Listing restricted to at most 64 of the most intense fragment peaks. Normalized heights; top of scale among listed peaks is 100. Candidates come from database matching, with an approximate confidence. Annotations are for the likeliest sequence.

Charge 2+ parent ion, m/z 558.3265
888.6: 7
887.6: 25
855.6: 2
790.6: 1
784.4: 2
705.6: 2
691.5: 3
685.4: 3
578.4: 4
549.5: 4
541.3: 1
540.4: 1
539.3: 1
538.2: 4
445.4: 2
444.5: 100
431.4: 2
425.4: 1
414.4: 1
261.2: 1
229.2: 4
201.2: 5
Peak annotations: y8++ = 444.5, y8 = 887.6, y8 isotope = 888.6, a2 = 201.2, b2 = 229.2, precursor-H2O++ = 549.5, y5 = 578.4, y6 = 691.5, b6 = 685.4, b8 = 855.6, y2 = 261.2
Suggested sequence: DIPVLFVANK (0.99)
Cleavages seen: 5 of 9
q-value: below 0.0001
Order taken from the database: D1-I2, P3-V4, V7-A8, N9-K10

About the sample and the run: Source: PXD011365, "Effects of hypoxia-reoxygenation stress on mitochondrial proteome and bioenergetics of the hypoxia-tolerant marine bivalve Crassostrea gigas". Source organism: Magallana gigas. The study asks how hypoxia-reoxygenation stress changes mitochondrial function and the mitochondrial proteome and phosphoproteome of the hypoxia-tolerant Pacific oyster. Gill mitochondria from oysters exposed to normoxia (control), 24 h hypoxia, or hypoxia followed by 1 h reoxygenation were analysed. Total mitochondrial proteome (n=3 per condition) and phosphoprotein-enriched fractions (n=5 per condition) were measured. Sample conditions: material: gill mitochondria; extract: phosphoprotein-enriched mitochondrial proteins. Protease for the digest: trypsin. Fragment tolerance: 0.5 m/z.